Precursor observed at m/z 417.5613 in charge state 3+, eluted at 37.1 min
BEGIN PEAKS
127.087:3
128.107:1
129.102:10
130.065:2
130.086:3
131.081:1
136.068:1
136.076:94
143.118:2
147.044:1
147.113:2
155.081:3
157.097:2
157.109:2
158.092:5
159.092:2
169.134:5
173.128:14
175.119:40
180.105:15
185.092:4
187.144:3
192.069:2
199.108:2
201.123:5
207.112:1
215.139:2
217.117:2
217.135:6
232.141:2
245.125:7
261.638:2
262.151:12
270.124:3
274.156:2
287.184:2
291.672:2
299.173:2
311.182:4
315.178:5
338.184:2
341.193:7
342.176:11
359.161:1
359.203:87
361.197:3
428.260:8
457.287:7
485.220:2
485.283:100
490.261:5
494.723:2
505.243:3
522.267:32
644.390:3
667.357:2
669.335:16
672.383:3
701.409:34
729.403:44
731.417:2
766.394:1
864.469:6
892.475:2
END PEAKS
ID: [Carbamidomethyl]-RTLGPFYPSR
P(correct): 70%
Alternatives: none found
Neutral mass: 1249.662 Da
Annotated peaks: 175.119: y1 | 262.151: y2 | 359.203: y3 | 180.105: y3^2 | 522.267: y4 | 261.638: y4^2 | 669.335: y5 | 766.394: y6 | 315.178: b2 | 158.092: b2^2 | 428.260: b3 | 485.283: b4 | 291.672: b5^2 | 729.403: b6 | 892.475: b7 | 157.109: y1-H2O | 245.125: y2-NH3 | 341.193: y3-H2O | 342.176: y3-NH3 | 505.243: y4-NH3 | 287.184: a2 | 457.287: a4 | 701.409: a6 | 864.469: a7 | 127.087: GP-CO internal | 155.081: GP internal | 157.097: PS-CO internal | 185.092: PS internal | 187.144: TL-CO internal | 215.139: TL internal | 136.076: immonium Y

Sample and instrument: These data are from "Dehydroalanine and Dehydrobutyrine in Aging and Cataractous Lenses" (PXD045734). Sample species: Homo sapiens. Experimental condition: material: lens fiber cells; extract: urea-insoluble fraction; lens region: outer nucleus. Digestion: trypsin. Precursors were fragmented using HCD; instrument: Q Exactive.